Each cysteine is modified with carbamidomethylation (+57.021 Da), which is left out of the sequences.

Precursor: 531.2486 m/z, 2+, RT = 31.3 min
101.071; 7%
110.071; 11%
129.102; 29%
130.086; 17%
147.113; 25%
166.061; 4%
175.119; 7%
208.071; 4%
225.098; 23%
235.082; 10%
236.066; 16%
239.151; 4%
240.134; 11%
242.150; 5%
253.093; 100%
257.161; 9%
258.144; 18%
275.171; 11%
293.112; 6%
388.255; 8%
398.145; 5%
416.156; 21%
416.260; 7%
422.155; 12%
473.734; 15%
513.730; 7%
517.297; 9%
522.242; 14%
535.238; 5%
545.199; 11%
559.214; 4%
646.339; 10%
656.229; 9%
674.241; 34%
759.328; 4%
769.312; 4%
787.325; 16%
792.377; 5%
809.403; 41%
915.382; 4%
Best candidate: DHYEELQK
Assignment confidence: secure, 99%
Next best: -
Mods: none | Molecular formula: C46H68N12O17 | Error: +0.1 ppm | Share of listed intensity explained: 89% | Bonds covered: 7 of 7 | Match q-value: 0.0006 | Neutral mass: 1060.483 Da | Residues the ladder does not order: none
What each peak is: 101.071 = imm(Q); 110.071 = imm(H); 129.102 = y1-H2O; 130.086 = y1-NH3; 147.113 = y1; 225.098 = a2; 235.082 = b2-H2O; 242.150 = int. LQ; 253.093 = b2; 257.161 = y2-H2O; 258.144 = y2-NH3; 275.171 = y2; 293.112 = int. YE; 388.255 = y3; 398.145 = b3-H2O; 416.156 = b3; 422.155 = int. YEE; 473.734 = y7++; 517.297 = y4; 522.242 = precursor-H2O++; 535.238 = int. YEEL; 545.199 = b4; 559.214 = int. HYEE; 646.339 = y5; 656.229 = b5-H2O; 674.241 = b5; 759.328 = a6; 769.312 = b6-H2O; 787.325 = b6; 792.377 = y6-NH3; 809.403 = y6; 915.382 = b7

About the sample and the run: Protein cleavage by trypsin. The mass spectrometer used for acquisition was Q Exactive HF.